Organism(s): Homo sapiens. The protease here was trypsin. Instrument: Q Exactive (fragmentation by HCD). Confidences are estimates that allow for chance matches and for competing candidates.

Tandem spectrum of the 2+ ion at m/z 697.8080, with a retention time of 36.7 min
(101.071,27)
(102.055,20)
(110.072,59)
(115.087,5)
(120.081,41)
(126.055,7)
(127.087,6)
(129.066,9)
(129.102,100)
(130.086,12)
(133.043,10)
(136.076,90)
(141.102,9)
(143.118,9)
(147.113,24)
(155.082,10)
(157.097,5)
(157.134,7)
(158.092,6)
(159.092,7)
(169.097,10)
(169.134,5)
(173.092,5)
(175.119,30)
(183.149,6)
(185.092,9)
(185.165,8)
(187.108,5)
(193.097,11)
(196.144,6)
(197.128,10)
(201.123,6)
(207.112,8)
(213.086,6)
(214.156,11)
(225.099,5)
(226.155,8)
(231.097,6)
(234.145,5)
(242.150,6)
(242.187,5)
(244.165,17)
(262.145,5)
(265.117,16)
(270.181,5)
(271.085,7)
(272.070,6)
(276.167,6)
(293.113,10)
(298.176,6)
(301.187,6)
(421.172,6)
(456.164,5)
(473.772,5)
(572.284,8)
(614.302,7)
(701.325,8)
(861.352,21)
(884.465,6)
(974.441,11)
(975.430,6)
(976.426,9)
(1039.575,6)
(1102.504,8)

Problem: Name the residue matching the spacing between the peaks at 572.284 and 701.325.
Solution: Delta = 129.041; match: glutamate (E) (residue mass 129.043).

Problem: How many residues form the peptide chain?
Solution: It has 10 residues.

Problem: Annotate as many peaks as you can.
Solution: y1 = 175.119, y4 = 572.284, y5 = 701.325, y6 = 861.352, y7 = 974.441, y8 = 1102.504, b2 = 293.113, b3 = 421.172, y1-17 = 158.092, a2 = 265.117, imm. Q = 101.071, imm. E = 102.055, imm. F = 120.081, imm. C(cam) = 133.043, imm. Y = 136.076

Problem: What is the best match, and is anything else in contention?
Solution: YEQIC[Carbamidomethyl]EFYSR
Estimated confidence: 0.99
Alternative assignments: none

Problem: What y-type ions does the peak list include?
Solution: y1, y4, y5, y6, y7 and y8.

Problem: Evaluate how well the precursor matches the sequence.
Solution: With a calculated m/z of 697.8059, the error comes to +3.0 ppm.